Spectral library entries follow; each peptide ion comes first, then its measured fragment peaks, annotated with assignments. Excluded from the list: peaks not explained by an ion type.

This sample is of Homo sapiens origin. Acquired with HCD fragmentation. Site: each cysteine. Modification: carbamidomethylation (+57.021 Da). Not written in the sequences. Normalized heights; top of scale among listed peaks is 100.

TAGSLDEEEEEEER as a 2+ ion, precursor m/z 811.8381
129.066 (2) (internal AG) / 145.061 (3) (internal GS) / 145.097 (48) (a2+) / 173.092 (40) (b2+) / 173.129 (4) (internal SL-CO) / 175.119 (19) (y1+) /
201.123 (4) (internal SL) / 212.104 (4) (b3-H2O+) / 216.097 (2) (internal AGS) / 229.118 (4) (internal LD) / 230.114 (17) (b3+) / 245.075 (2) (internal DE) /
289.149 (2) (a4+) / 299.135 (22) (b4-H2O+) / 304.162 (16) (y2+) / 317.147 (19) (b4+) / 373.174 (10) (internal GSLD) / 402.233 (4) (a5+) /
412.219 (15) (b5-H2O+) / 430.229 (3) (b5+) / 433.203 (13) (y3+) / 527.245 (4) (b6-H2O+) / 545.260 (5) (b6+) / 562.248 (22) (y4+) /
656.295 (3) (b7-H2O+) / 691.293 (28) (y5+) / 803.335 (5) (b8+) / 820.330 (43) (y6+) / 931.368 (6) (y7-H2O+) / 949.378 (47) (y7+) /
1060.408 (13) (y8-H2O+) / 1078.419 (48) (y8+) / 1175.425 (6) (y9-H2O+) / 1193.445 (100) (y9+) / 1306.530 (41) (y10+) / 1393.570 (17) (y11+) /
1450.594 (42) (y12+)
Confidence in the match: confident, 99%

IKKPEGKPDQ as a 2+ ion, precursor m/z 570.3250
130.050 (5) (y1-NH3+) / 147.077 (12) (y1+) / 242.187 (23) (b2+) / 284.124 (7) (internal PEG) / 315.166 (3) (internal EGK) / 359.157 (26) (y3+) /
370.280 (4) (b3+) / 385.688 (5) (y7++) / 412.219 (45) (internal KPEG) / 441.222 (5) (y8-NH3++) / 449.736 (27) (y8++) / 513.783 (4) (y9++) /
544.270 (10) (y5+) / 624.298 (12) (internal PEGKPD) / 673.311 (5) (y6+) / 770.369 (100) (y7+) / 898.465 (30) (y8+)
Confidence in the match: confident, 99%